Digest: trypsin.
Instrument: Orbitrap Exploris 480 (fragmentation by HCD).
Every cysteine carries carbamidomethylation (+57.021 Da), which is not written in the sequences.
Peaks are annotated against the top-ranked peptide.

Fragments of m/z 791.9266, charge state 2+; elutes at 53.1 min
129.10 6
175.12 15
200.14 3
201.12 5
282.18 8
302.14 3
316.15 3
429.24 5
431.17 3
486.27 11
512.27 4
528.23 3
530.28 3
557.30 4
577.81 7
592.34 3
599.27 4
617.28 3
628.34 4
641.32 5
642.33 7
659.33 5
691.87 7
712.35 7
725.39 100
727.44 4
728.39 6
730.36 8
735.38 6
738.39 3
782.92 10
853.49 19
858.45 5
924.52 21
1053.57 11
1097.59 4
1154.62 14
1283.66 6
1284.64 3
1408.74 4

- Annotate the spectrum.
  175.12 is y1+ +R, 486.27 is y4+ +PVD, 557.30 is y5+ +A, 628.34 is y6+ +A, 725.39 is y7+ +P, 853.49 is y8+ +K, 924.52 is y9+ +A, 1053.57 is y10+ +E, 1154.62 is y11+ +T, 577.81 is y11++, 1283.66 is y12+ +E, 642.33 is y12++, 691.87 is y13++ +V, 735.38 is y14++ +S, 201.12 is b2+ +LS, 429.24 is b4+ +VE, 530.28 is b5+ +T, 659.33 is b6+ +E, 730.36 is b7+ +A, 858.45 is b8+ +K, 1097.59 is b11+ +PAA, 1408.74 is b14+ +PVD, 282.18 is b3-H2O+, 512.27 is b5-H2O+, 641.32 is b6-H2O+, 712.35 is b7-H2O+, 782.92 is p-H2O++, 200.14 is AK internal, 302.14 is TEA internal, 316.15 is SVE internal

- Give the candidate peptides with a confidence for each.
  #1 LSVETEAKPAAPVDR - 99%

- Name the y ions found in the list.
  y1, y4, y5, y6, y7, y8, y9, y10, y11, y12, y13 and y14.

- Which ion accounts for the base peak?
  m/z 725.39 represents y7+, namely the last 7 residues (PAAPVDR), charge 1+.

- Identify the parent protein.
  Small heat shock protein (hspF, Q1MI33, Rhizobium johnstonii), residues 30 to 44.